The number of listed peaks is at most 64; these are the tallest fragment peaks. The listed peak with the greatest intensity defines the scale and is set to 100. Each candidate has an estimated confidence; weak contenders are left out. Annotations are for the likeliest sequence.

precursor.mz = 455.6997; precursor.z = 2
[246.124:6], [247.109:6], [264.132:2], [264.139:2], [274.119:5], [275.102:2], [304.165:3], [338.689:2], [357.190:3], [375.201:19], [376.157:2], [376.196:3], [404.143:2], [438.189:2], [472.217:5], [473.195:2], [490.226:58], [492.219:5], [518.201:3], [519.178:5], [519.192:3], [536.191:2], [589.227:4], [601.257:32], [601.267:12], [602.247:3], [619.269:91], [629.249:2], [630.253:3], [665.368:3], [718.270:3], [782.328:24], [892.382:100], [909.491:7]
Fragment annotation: [(304.165, "y2"), (375.201, "y3"), (490.226, "y4"), (619.269, "y5"), (782.328, "y6"), (536.191, "b4"), (357.190, "y3-H2O"), (472.217, "y4-H2O"), (473.195, "y4-NH3"), (601.257, "y5-H2O"), (602.247, "y5-NH3"), (274.119, "b2-H2O"), (275.102, "b2-NH3"), (404.143, "b3-NH3"), (519.178, "b4-NH3"), (589.227, "b5-H2O"), (718.270, "b6-H2O"), (264.132, "a2")]
Call: QYEDAER (99%)
Formula: C37H55N11O16; Bond coverage: 5 of 6; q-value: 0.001; Neutral mass: 909.385 Da

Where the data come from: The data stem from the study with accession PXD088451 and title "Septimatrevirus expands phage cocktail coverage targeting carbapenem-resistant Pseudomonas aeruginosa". Digestion of the proteins employed trypsin. The experiment used timsTOF HT as its mass spectrometer.